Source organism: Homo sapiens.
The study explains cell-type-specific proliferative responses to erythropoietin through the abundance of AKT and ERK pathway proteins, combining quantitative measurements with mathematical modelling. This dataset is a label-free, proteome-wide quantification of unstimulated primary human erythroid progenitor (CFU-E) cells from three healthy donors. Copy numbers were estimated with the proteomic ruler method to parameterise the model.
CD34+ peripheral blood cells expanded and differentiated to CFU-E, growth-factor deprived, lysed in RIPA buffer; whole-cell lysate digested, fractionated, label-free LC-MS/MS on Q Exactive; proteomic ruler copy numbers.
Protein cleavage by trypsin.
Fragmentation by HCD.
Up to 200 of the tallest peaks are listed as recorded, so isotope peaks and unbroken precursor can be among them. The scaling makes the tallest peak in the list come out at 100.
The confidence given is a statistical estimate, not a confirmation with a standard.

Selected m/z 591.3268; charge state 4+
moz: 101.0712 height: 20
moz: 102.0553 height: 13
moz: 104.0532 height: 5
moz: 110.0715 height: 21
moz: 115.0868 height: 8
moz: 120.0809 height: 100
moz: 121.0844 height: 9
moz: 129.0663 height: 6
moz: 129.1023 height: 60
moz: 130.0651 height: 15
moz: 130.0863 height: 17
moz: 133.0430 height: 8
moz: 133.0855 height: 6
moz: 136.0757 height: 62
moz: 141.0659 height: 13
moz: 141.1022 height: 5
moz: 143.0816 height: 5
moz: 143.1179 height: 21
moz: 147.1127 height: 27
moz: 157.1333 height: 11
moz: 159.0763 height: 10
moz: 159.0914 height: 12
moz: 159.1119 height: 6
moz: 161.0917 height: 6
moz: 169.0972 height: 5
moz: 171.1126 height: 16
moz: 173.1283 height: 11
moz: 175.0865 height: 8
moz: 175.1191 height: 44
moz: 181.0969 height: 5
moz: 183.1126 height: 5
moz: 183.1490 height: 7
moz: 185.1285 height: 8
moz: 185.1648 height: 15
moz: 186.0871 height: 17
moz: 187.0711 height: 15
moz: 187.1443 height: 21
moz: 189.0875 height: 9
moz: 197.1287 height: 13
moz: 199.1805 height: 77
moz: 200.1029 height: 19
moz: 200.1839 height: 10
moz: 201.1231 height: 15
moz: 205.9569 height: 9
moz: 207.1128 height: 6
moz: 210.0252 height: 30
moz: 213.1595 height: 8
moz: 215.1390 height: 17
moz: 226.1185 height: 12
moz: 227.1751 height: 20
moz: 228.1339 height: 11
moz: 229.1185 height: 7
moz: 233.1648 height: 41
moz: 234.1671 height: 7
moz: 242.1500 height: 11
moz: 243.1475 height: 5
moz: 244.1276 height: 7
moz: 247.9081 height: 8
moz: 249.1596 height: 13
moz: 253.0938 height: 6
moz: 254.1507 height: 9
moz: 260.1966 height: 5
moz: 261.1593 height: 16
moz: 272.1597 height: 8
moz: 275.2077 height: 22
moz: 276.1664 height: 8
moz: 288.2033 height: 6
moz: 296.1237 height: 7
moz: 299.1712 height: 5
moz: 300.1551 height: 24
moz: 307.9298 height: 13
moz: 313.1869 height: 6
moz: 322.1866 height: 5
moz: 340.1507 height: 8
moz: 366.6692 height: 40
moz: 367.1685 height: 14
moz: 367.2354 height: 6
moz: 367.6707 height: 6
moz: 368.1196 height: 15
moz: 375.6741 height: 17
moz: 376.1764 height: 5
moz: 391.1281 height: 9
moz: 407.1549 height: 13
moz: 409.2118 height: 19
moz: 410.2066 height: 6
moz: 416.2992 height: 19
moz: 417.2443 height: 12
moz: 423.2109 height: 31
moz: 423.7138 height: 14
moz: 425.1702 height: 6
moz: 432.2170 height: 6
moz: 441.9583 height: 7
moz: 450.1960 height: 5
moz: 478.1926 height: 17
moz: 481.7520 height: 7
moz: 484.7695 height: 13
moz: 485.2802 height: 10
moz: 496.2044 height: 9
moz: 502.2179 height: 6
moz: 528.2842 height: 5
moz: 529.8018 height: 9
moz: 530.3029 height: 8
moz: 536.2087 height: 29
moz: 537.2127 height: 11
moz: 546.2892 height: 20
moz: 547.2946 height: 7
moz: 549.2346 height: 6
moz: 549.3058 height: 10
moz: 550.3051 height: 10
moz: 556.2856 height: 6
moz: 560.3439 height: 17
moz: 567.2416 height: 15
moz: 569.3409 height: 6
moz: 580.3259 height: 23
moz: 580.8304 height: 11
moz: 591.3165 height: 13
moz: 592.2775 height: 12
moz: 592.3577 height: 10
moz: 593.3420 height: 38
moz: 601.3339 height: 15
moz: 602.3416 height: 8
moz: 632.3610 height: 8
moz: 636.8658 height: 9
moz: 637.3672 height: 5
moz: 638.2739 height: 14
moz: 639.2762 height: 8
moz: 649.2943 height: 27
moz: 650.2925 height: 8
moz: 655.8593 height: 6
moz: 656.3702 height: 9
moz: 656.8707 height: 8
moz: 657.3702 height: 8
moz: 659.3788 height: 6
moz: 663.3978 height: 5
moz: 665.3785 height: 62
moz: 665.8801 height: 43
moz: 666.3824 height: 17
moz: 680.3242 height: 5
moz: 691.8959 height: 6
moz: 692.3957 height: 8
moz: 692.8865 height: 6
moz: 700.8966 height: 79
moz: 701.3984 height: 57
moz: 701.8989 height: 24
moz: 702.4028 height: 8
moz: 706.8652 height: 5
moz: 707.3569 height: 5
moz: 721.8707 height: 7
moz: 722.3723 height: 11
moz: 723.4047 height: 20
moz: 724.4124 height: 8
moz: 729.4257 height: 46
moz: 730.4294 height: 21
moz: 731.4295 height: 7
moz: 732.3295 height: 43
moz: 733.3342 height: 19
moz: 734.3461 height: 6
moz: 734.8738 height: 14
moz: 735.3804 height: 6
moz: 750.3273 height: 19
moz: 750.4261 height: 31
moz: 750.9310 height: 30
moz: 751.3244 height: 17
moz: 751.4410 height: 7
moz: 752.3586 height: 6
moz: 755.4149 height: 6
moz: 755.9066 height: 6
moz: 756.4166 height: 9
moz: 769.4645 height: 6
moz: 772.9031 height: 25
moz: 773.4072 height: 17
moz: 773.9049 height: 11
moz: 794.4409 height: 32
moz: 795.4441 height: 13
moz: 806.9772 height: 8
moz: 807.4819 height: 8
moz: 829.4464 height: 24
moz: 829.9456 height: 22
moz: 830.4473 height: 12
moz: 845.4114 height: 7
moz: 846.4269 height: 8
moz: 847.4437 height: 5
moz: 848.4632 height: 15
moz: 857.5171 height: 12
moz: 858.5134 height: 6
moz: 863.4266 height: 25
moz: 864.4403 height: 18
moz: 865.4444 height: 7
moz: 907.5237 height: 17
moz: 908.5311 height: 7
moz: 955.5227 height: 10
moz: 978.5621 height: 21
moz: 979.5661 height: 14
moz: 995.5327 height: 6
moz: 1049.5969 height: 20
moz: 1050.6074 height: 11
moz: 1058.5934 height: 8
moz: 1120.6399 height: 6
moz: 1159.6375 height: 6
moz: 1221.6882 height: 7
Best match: HDDPALTLVAGLTSNKPTDKLR
How sure: almost certain, 99%
Theoretical neutral mass: 2361.2652 Da | Precursor error: +5.4 ppm | Cleavages seen: 16 of 21 | Protein's organism: Homo sapiens | Measured neutral mass: 2361.278 Da | Residues whose order the peaks leave open: H1-D2, P4-A5, S14-N15, P17-D19
Interpreted peaks: 110.07 immonium H; 175.12 y1; 228.13 int(VAG); 242.15 int(AGL); 253.09 b2; 254.15 int(GLT-H2O); 272.16 int(GLT); 288.20 y2; 366.67 b7-H2O++; 367.17 b7-H2O++ isotope; 367.67 b7-H2O++ 2nd isotope; 368.12 b3; 375.67 b7++; 376.18 b7++ isotope; 416.30 y3; 423.21 b8-H2O++; 423.71 b8-H2O++ isotope; 432.22 b8++; 481.75 b9++; 529.80 y9++; 530.30 y9++ isotope; 536.21 b5; 537.21 b5 isotope; 580.33 y10++; 580.83 y10++ isotope; 636.87 y11++; 637.37 y11++ isotope; 649.29 b6; 650.29 b6 isotope; 656.37 y12-H2O++; 656.87 y12-H2O++ isotope; 657.37 y12-H2O++ 2nd isotope; 665.38 y12++; 665.88 y12++ isotope; 666.38 y12++ 2nd isotope; 691.90 y13-H2O++; 692.40 y13-H2O++ isotope; 700.90 y13++; 701.40 y13++ isotope; 701.90 y13++ 2nd isotope; 702.40 y13++ 3rd isotope; 729.43 y6; 730.43 y6 isotope; 731.43 y6 2nd isotope; 732.33 b7-H2O; 733.33 b7-H2O isotope; 750.43 y14++; 750.93 y14++ isotope; 806.98 y15++; 807.48 y15++ isotope; 845.41 b8-H2O; 857.52 y7; 858.51 y7 isotope; 863.43 b8; 1058.59 y9; 1159.64 y10